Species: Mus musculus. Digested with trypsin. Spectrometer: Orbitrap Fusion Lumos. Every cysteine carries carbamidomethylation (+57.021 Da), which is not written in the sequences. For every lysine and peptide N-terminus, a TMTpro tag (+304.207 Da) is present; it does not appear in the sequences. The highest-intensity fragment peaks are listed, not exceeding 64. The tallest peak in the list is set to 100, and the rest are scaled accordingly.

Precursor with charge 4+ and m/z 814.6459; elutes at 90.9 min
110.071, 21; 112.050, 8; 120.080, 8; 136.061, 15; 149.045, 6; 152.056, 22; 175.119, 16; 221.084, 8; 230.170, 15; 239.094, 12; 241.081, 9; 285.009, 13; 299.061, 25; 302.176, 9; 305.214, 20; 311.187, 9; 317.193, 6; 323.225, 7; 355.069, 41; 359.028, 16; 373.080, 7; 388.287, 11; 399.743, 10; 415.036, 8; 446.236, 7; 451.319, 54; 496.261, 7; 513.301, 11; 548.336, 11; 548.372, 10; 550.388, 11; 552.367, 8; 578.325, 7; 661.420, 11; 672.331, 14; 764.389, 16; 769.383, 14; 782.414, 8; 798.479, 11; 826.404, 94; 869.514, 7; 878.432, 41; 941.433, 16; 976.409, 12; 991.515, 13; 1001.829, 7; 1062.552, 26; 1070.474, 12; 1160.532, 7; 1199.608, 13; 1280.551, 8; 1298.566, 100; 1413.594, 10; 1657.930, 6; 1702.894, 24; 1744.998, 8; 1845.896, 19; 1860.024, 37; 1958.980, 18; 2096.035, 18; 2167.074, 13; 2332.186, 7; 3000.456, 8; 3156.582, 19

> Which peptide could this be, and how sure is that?
FGS[Phospho]ADNIAHLKDPMEDGPPEEAAR
Probability correct: 99%

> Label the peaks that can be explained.
110.071 = imm. H, 120.080 = imm. F, 175.119 = y1+, 305.214 = intact tag, 317.193 = y3+, 446.236 = y4+, 548.336 = int KD, 578.325 = b3-H3PO4+, 661.420 = int LKD, 672.331 = y6+, 764.389 = b5-H3PO4+, 769.383 = y7+, 798.479 = int HLKD, 826.404 = y8+, 878.432 = b6-H3PO4+, 941.433 = y9+, 976.409 = b6+, 991.515 = b7-H3PO4+, 1062.552 = b8-H3PO4+, 1070.474 = y10+, 1160.532 = b8+, 1199.608 = b9-H3PO4+, 1280.551 = b9-NH3+, 1298.566 = y12+, 1413.594 = y13+, 1744.998 = b11-H3PO4+, 1845.896 = y14+, 1860.024 = b12-H3PO4+, 1958.980 = y15+, 2096.035 = y16+, 2167.074 = y17+, 2332.186 = b16-H3PO4+

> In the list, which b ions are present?
b6 and b8.

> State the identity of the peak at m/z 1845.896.
At m/z 1845.896: y14+, corresponding to the last 14 residues (KDPMEDGPPEEAAR), charge 1+.